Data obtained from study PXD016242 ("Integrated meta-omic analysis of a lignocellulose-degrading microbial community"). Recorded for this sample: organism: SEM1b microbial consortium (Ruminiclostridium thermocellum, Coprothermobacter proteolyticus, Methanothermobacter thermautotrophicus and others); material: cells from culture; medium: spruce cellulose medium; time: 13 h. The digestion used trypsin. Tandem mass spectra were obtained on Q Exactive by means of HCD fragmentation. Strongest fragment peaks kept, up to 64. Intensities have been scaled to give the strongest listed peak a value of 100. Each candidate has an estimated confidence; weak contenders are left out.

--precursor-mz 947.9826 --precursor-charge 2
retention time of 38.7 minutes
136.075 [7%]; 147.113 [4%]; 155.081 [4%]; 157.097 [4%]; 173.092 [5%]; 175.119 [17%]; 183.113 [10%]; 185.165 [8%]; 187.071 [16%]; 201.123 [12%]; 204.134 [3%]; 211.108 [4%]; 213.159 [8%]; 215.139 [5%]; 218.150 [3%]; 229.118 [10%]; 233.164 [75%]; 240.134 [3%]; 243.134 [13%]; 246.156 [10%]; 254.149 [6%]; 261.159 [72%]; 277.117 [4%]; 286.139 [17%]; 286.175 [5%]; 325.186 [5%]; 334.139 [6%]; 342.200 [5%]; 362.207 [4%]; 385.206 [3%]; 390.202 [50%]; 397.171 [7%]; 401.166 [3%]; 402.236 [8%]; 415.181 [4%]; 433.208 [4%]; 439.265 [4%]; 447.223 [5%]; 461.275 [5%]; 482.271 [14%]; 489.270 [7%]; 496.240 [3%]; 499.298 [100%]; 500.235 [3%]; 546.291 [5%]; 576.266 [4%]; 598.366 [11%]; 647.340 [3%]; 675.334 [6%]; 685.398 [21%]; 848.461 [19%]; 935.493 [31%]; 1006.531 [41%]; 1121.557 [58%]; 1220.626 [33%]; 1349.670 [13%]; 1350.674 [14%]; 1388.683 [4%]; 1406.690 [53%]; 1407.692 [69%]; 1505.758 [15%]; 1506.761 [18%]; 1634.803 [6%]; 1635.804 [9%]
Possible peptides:
1. FLEVGEVDASYSVPGVAR 99%
Formula: C85H131N21O28 | Calculated monoisotopic mass: 1893.9472 Da | Share of listed intensity explained: 91% | Source protein: Twitching motility protein (Cthe_1106, A3DEF9) | Neutral mass: 1893.951 Da
Assigned peaks: {"imm(Y)": 136.075, "int PG": 155.081, "int VG": 157.097, "y1": 175.119, "int GE": 187.071, "int EV-CO": 201.123, "int EV-H2O": 211.108, "int LE-CO": 215.139, "int EV": 229.118, "a2": 233.164, "int LE": 243.134, "y2": 246.156, "int VPG": 254.149, "b2": 261.159, "int EVG": 286.139, "int PGVA": 325.186, "int LEV": 342.200, "a3": 362.207, "int VGEV": 385.206, "b3": 390.202, "int GEVD": 401.166, "int EVGE": 415.181, "int YSVP": 447.223, "a4": 461.275, "y5-NH3": 482.271, "b4": 489.270, "y5": 499.298, "b5": 546.291, "y6": 598.366, "a6": 647.340, "b6": 675.334, "y7": 685.398, "y8": 848.461, "y9": 935.493, "y10": 1006.531, "y11": 1121.557, "y12": 1220.626, "y13": 1349.670, "y13 M+1": 1350.674, "y14-H2O": 1388.683, "y14": 1406.690, "y14 M+1": 1407.692, "y15": 1505.758, "y15 M+1": 1506.761, "y16": 1634.803, "y16 M+1": 1635.804}